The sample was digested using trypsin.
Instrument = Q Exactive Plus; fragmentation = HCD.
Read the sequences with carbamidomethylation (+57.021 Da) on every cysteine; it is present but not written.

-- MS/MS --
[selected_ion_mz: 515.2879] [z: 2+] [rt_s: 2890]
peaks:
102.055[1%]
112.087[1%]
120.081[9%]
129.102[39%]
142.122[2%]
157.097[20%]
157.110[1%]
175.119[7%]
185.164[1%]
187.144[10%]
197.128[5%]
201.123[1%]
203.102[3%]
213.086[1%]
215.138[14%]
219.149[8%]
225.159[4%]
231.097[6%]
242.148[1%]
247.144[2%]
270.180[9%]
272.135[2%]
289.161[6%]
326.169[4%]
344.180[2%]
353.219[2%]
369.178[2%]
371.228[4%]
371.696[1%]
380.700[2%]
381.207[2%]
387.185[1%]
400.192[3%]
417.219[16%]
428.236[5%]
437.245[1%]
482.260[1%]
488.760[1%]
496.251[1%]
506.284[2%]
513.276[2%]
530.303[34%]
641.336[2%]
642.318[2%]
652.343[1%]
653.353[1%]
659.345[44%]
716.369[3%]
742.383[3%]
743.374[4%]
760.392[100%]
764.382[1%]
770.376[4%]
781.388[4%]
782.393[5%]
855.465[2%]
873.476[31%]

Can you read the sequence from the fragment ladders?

Precursor m/z 515.2879, charge 2+, neutral mass 1028.561 Da.

y ladder, read from the C-terminal end, beginning with water plus a proton (19.018):
y1 175.119: +156.101 = R
y2 289.161: +114.042 = N
y3 417.219: +128.058 = Q
y4 530.303: +113.084 = L/I
y5 659.345: +129.042 = E
y6 760.392: +101.047 = T
y7 873.476: +113.084 = L/I
Step from the final y ion to the whole peptide (MH+): 156.09 = maybe R, or G + V; order not shown

b ions: N-terminus first, starting mass one proton (1.007):
b 157.097: +156.090 = maybe R, or G + V; order not shown
b 270.180: +113.083 = L/I
b 371.228: +101.048 = T

Together the steps give {156.090}LTELQNR, with each open stretch written as its mass. L stands for leucine or isoleucine, which have the same mass.

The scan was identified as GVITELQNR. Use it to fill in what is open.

- GV: calculated 156.090, observed 156.090
Total: 1028.561 Da calculated, 1028.561 Da from the precursor.

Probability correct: 0.99
Matched peaks: 175.12 -> y1+ | 289.16 -> y2+ | 417.22 -> y3+ | 530.30 -> y4+ | 659.35 -> y5+ | 760.39 -> y6+ | 380.70 -> y6++ | 873.48 -> y7+ | 437.25 -> y7++ | 157.10 -> b2+ | 270.18 -> b3+ | 371.23 -> b4+ | 157.11 -> y1-H2O+ | 272.14 -> y2-NH3+ | 400.19 -> y3-NH3+ | 513.28 -> y4-NH3+ | 641.34 -> y5-H2O+ | 642.32 -> y5-NH3+ | 742.38 -> y6-H2O+ | 371.70 -> y6-H2O++ | 428.24 -> y7-H2O++ | 353.22 -> b4-H2O+ | 482.26 -> b5-H2O+ | 129.10 -> a2+ | 506.28 -> precursor-H2O++ | 187.14 -> int. IT-CO | 197.13 -> int. IT-H2O | 203.10 -> int. TE-CO | 213.09 -> int. TE-H2O | 215.14 -> int. IT | 231.10 -> int. TE | 242.15 -> int. LQ | 326.17 -> int. ITE-H2O | 344.18 -> int. ITE | 102.06 -> immonium E | 112.09 -> immonium R-NH3